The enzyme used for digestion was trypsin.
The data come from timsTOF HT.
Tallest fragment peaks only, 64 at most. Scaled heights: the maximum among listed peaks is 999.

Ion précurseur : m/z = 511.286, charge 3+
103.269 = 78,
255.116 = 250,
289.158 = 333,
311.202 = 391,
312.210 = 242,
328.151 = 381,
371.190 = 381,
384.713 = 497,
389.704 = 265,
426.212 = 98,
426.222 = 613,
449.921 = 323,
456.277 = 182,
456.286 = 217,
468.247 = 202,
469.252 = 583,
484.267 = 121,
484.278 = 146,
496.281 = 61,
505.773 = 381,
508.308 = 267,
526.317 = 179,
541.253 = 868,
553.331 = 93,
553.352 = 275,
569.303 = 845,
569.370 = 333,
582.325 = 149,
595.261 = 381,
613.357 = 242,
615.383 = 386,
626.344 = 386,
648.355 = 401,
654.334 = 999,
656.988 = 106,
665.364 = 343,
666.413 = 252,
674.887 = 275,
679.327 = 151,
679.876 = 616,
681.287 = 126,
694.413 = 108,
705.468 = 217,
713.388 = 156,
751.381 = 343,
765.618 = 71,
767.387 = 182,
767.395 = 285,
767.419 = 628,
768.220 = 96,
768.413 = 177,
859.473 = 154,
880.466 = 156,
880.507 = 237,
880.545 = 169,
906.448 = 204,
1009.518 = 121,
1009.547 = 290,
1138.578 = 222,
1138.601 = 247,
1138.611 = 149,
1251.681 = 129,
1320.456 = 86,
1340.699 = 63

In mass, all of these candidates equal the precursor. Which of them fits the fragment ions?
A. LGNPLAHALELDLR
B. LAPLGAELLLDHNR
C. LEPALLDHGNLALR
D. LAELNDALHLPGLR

Candidate B.

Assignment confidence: 0.99
Ion assignments:
ion	m/z
y2+	289.16
y3+	426.22
y12+++	449.92
int PLGAE	468.25
y4+	541.25
y10++	569.30
b12-H2O++	613.36
y5+	654.33
y12-H2O++	665.36
y6+	767.42
y7+	880.51
y8+	1009.55